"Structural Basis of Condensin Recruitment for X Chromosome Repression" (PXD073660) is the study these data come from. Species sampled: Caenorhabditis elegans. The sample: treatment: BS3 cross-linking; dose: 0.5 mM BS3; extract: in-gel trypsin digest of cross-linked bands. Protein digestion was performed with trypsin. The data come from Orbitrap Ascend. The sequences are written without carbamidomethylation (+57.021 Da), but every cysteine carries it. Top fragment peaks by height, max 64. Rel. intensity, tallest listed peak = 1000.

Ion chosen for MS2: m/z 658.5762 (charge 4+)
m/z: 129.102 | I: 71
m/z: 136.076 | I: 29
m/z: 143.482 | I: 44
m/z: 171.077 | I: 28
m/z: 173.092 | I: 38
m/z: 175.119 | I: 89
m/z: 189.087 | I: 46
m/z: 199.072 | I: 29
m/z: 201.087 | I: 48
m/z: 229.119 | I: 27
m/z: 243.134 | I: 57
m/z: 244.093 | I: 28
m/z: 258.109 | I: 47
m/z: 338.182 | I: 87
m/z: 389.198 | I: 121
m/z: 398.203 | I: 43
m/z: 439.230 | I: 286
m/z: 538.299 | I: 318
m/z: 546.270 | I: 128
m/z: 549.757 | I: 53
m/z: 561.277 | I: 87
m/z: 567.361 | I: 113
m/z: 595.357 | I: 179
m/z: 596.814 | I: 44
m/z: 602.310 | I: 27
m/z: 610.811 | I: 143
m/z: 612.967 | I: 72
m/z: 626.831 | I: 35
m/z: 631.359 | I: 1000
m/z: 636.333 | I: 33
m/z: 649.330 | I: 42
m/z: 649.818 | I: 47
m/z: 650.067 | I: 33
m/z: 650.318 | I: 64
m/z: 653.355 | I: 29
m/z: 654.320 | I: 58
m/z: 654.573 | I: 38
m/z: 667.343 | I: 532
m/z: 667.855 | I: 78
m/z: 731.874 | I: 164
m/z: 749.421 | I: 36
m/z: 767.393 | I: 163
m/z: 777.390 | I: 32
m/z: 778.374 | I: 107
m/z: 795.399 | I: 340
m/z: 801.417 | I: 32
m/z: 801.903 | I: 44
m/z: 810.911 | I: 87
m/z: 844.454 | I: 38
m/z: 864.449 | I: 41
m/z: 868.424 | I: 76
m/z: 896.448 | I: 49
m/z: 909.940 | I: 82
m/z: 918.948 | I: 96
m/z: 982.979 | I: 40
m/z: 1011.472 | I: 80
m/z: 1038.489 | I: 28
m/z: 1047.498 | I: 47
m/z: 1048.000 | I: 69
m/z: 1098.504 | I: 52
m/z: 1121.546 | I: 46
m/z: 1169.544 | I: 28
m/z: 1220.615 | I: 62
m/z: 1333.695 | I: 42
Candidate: SKKYELDQEVIEASN[Deamidated]TQEVTYR 98%
Modified residues: deamidation on N15; Chemical formula: C113H179N29O43; Calculated mass: 2630.2712 Da; Share of listed intensity explained: 67%; Bonds covered: 16 of 21; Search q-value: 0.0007; Protein match: Chromosome condensation protein dpy-27 (dpy-27, P48996); Precursor neutral mass: 2630.276 Da; Order not fixed by the main ion series: S1-E5, Q8-E9
Ions assigned:
- y(1), 175.119
- y(2), 338.182
- y(3), 439.230
- y(4), 538.299
- y(5), 667.343
- y(6), 795.399
- y(6)^2, 398.203
- y(7), 896.448
- y(8), 1011.472
- y(9), 1098.504
- y(9)^2, 549.757
- y(10), 1169.544
- b(5), 636.333
- b(6), 749.421
- b(7), 864.449
- b(9), 1121.546
- b(9)^2, 561.277
- b(10), 1220.615
- b(10)^2, 610.811
- b(11), 1333.695
- b(12)^2, 731.874
- b(13)^2, 767.393
- b(14)^2, 810.911
- b(15)^2, 868.424
- b(16)^2, 918.948
- b(16)^3, 612.967
- b(17)^2, 982.979
- b(18)^2, 1047.498
- y(5)-H2O, 649.330
- y(5)-NH3, 650.318
- y(6)-H2O, 777.390
- y(6)-NH3, 778.374
- y(6)-H2O^2, 389.198
- b(14)-H2O^2, 801.903
- b(16)-H2O^2, 909.940
- b(18)-H2O^2, 1038.489
- p-NH3^4, 654.320
- internal EA-CO, 173.092
- internal EA, 201.087
- internal LD, 229.119
- internal EL, 243.134
- internal DQ, 244.093
- internal QE, 258.109
- imm(Y), 136.076
- p-NH3^4 isotope, 654.573
- b(18)^2 isotope, 1048.000